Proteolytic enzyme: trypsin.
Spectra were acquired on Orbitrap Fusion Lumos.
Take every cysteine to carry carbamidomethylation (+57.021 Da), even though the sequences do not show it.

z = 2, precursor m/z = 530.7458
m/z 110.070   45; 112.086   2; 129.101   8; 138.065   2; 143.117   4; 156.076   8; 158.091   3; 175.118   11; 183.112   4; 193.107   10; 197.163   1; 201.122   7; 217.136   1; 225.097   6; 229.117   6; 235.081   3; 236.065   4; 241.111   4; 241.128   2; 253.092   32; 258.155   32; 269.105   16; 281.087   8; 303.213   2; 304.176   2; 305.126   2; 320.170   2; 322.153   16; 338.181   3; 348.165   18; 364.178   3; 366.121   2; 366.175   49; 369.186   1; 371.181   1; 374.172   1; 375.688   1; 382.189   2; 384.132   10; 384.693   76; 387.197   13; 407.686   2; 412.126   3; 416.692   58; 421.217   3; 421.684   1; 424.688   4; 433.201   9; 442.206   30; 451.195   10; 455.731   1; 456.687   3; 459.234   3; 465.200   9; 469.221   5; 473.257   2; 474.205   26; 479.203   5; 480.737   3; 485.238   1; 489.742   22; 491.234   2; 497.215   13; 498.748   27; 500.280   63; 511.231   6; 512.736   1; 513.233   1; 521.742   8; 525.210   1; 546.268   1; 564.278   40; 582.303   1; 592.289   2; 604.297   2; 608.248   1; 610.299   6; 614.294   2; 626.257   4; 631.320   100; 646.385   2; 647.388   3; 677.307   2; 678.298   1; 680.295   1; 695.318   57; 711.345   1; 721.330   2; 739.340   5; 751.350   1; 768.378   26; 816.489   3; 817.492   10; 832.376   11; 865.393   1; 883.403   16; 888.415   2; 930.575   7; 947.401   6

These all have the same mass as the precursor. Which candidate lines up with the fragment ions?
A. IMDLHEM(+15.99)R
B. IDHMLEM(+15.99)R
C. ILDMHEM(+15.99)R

(B)
b and y ions matched: 7 for A, 15 for B and 7 for C.

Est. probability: 99%
Peak annotations: immonium H at 110.070, immonium R-NH3 at 112.086, y1-NH3 at 158.091, y1 at 175.118, a2 at 201.122, b2 at 229.117, y2-CH4SO at 258.155, y2-NH3 at 305.126, y2 at 322.153, a3 at 338.181, y5²⁺ at 348.165, b3 at 366.175, MLE internal at 374.172, HML internal at 382.189, DHM internal at 384.132, y6-CH4SO²⁺ at 384.693, y3-CH4SO at 387.197, y6-H2O²⁺ at 407.686, y6²⁺ at 416.692, y7-CH4SO²⁺ at 442.206, y3 at 451.195, y7-H2O²⁺ at 465.200, a4 at 469.221, y7²⁺ at 474.205, b4-H2O at 479.203, b4 at 497.215, p-CH4SO²⁺ at 498.748, y4-CH4SO at 500.280, HMLE internal at 511.231, p-H2O²⁺ at 521.742, y4-H2O at 546.268, y4 at 564.278, a5 at 582.303, b5-H2O at 592.289, b5 at 610.299, y5-CH4SO at 631.320, y5-H2O at 677.307, y5-NH3 at 678.298, y5 at 695.318, a6 at 711.345, b6-H2O at 721.330, b6 at 739.340, y6-CH4SO at 768.378, y6 at 832.376, y7-CH4SO at 883.403, y7 at 947.401